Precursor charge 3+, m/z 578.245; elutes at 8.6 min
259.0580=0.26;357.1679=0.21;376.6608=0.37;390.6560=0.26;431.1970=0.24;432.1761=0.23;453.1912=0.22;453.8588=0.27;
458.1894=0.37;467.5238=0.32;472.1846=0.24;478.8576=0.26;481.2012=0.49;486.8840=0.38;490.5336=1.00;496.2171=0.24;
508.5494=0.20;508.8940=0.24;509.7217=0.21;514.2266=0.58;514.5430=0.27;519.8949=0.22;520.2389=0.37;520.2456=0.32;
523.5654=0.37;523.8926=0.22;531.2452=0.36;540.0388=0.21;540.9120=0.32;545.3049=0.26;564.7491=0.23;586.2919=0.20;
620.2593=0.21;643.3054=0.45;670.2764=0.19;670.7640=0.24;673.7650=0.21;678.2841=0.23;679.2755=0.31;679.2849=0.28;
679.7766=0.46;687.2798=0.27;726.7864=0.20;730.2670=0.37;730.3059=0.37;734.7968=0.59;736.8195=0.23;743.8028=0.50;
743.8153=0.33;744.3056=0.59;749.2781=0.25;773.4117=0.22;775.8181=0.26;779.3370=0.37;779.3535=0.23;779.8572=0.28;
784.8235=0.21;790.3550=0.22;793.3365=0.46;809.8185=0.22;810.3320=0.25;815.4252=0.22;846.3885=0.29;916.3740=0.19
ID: (ac)-AHYHDNYGKNDEVE - very strong
Elemental formula: C74H101N21O28
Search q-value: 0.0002
Protein match: Uricase (Uox, P25688)
Precursor neutral mass: 1731.713 Da
Assigned peaks:
- y7, 790.3550
- y13++, 810.3320
- b6++, 390.6560
- b7++, 472.1846
- b9++, 564.7491
- b11++, 679.2849
- b12++, 743.8028
- b13++, 793.3365
- b11-H2O++, 670.2764
- b11-NH3++, 670.7640
- b12-H2O++, 734.7968
- b13-NH3++, 784.8235
- b12++ 13C, 744.3056

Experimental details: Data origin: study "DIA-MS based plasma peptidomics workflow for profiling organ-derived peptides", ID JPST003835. The sample analysed here came from Mus musculus. No protease digestion was performed before the peptides were measured. The peptides were measured on timsTOF HT.